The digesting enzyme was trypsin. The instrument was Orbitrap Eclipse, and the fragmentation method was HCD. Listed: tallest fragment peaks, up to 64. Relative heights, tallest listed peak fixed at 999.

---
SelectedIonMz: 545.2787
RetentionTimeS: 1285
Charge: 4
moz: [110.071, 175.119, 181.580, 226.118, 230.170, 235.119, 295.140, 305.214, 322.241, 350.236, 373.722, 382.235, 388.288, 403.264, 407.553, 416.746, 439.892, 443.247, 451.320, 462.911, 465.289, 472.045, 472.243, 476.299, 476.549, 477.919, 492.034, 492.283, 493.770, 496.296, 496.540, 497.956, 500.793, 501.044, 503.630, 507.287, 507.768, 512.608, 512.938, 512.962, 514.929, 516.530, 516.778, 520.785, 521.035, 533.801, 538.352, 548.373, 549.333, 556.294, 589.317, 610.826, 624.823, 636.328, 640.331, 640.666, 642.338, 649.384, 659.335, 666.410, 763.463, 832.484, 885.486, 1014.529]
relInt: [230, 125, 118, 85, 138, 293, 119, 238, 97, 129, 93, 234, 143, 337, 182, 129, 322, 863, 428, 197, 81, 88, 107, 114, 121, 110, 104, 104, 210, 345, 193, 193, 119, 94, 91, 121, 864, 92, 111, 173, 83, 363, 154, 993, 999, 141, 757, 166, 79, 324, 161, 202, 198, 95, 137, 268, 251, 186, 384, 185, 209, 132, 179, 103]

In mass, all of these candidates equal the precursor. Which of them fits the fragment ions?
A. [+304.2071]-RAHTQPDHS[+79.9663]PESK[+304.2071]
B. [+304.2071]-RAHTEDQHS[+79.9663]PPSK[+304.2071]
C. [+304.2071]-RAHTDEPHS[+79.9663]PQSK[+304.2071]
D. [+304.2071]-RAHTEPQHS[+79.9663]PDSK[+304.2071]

[+304.2071]-RAHTDEPHS[+79.9663]PQSK[+304.2071], listed as C.

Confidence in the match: 99%
Peak assignments: 110.071 [Imm-H] | 226.118 [int(PQ)] | 235.119 [int(PH)] | 305.214 [tag ion] | 373.722 [y4-NH3^2+] | 382.235 [y4^2+] | 416.746 [y5-H3PO4^2+] | 443.247 [b5^2+] | 451.320 [y1] | 507.768 [b6^2+] | 520.785 [parent-H3PO4^4+] | 521.035 [parent-H3PO4^4+ isotope] | 533.801 [y7-H3PO4^2+] | 538.352 [y2] | 556.294 [b7^2+] | 624.823 [b8^2+] | 649.384 [y3-NH3] | 659.335 [b9-H3PO4^2+] | 666.410 [y3] | 763.463 [y4] | 832.484 [y5-H3PO4] | 885.486 [b5] | 1014.529 [b6]